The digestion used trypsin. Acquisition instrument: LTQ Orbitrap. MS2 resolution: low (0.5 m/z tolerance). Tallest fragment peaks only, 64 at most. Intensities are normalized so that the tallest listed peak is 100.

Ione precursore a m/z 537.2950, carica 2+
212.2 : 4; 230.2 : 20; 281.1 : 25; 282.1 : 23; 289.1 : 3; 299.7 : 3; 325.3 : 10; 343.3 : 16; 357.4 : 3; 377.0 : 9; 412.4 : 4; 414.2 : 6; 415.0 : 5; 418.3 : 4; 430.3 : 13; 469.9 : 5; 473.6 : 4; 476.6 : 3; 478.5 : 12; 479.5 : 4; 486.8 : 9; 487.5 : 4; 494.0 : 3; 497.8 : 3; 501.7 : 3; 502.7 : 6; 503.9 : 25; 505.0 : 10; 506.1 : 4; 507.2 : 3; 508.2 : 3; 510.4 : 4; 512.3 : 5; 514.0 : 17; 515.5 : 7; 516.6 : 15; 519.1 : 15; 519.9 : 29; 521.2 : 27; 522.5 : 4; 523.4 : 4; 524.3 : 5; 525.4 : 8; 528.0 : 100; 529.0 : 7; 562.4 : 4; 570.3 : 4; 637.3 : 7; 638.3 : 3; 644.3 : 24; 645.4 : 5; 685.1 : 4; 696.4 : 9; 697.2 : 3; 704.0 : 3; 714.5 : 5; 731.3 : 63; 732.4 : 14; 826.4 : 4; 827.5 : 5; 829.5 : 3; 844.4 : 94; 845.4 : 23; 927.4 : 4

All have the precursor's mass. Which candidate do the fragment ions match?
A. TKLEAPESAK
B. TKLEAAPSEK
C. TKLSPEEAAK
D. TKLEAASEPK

Option C. How many b and y ions match? 6 for A, 6 for B, 10 for C and 6 for D.

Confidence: secure
Ions assigned:
528.0 p-H2O^2
844.4 y(8)
731.3 y(7)
644.3 y(6)
845.4 y(8)+i
230.2 b(2)
343.3 b(3)
732.4 y(7)+i
430.3 b(4)
325.3 b(3)-H2O
486.8 y(9)^2
827.5 y(8)-NH3
645.4 y(6)+i
412.4 b(4)-H2O
418.3 y(4)
510.4 b(5)-NH3
212.2 b(2)-H2O
826.4 y(8)-H2O
289.1 y(3)